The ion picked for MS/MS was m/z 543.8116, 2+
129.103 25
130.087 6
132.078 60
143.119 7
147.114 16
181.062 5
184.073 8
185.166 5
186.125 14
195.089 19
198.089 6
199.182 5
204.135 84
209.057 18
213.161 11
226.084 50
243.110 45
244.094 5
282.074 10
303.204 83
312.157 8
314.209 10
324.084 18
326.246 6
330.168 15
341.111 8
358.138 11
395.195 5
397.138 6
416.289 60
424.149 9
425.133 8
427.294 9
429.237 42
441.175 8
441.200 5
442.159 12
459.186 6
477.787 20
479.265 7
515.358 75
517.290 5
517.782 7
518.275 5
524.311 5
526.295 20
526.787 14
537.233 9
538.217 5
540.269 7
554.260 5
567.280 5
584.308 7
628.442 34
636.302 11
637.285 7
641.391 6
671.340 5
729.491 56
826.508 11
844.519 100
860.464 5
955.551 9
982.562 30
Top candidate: NQDTIVIVGK (confident, 99%)
Modified residues: none; Molecular formula: C47H83N13O16; Theoretical neutral mass: 1085.6081 Da; Bonds covered: 8 of 9; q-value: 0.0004; Source protein: Probable cytosol aminopeptidase (pepA, Q1Q646); Residues: 259-268; Observed mass: 1085.609 Da
Marked peaks:
129.103: y1-H2O+
130.087: y1-NH3+
147.114: y1+
185.166: internal-IV-CO
186.125: y2-H2O+
204.135: y2+
213.161: internal-IV
226.084: b2-NH3+
243.110: b2+
244.094: internal-QD
303.204: y3+
312.157: internal-DTI-H2O
314.209: internal-TIV
326.246: internal-IVI
330.168: internal-DTI
341.111: b3-NH3+
358.138: b3+
416.289: y4+
427.294: internal-TIVI
429.237: internal-DTIV
441.175: b4-H2O+
442.159: b4-NH3+
459.186: b4+
477.787: y9-H2O++
515.358: y5+
554.260: b5-H2O+
628.442: y6+
671.340: b6+
729.491: y7+
826.508: y8-H2O+
844.519: y8+
955.551: y9-NH3+

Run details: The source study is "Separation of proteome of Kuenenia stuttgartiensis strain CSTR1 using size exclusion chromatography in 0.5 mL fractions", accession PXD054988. The sample material stems from Candidatus Kuenenia stuttgartensis. Recorded for this sample: run type: fraction series; strain: CSTR1; material: cell extract; extract: size exclusion fraction F4 (0.5 mL); fraction: F4. Cleavage enzyme: trypsin. Acquisition: HCD on Orbitrap Fusion.